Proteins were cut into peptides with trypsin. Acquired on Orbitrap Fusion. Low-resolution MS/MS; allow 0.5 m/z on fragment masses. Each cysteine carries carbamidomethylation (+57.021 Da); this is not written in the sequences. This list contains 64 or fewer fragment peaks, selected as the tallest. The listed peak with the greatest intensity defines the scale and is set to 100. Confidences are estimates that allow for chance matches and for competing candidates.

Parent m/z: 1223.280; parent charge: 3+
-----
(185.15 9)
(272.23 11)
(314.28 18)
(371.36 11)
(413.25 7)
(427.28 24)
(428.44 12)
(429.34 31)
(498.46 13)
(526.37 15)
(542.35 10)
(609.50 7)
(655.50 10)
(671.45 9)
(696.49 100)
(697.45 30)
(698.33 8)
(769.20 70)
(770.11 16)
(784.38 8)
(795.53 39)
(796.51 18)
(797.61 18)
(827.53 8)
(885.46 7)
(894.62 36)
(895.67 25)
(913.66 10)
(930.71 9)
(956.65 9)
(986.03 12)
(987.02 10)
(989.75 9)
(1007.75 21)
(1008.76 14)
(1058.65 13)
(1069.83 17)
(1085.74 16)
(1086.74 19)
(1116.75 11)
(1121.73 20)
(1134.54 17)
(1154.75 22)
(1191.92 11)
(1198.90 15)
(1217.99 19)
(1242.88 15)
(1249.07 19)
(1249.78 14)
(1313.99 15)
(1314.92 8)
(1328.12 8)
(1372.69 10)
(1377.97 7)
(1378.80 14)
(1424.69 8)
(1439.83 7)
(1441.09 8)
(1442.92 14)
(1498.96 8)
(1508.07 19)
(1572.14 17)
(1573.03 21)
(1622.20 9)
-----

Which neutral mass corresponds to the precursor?
By the relation M = (m/z − 1.00728) × 3, M is 3666.818 Da.

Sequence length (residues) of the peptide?
Peptide length = 33 residues.

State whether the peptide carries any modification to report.
No modification to report.

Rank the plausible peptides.
LAELVEEEEETEEAKEESGPPTSFIVVPEVVPR
Confidence in the match: 99%

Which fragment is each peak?
696.49 (y6), 769.20 (y14(2+)), 795.53 (y7), 894.62 (y8), 697.45 (y6 M+1), 895.67 (y8 M+1), 427.28 (b4), 1154.75 (y10), 1007.75 (y9), 796.51 (y7 M+1), 314.28 (b3), 1134.54 (y21(2+)), 1069.83 (y20(2+)), 1572.14 (y28(2+)), 1198.90 (y22(2+)), 1313.99 (y24(2+)), 526.37 (b5), 1442.92 (y26(2+)), 1008.76 (y9 M+1), 272.23 (y2), 371.36 (y3), 655.50 (b6), 185.15 (b2), 989.75 (y9-18), 784.38 (b7), 1439.83 (y13), 885.46 (a8)

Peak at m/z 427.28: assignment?
m/z: 427.28 | Ion: b4 | Description: the first 4 residues (LAEL), charge 1+

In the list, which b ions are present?
b2, b3, b4, b5, b6 and b7.

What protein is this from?
Eukaryotic translation initiation factor 3 subunit C (TIF3C1, O49160), residues 436 to 468; it is shared, with other genes numbering 3.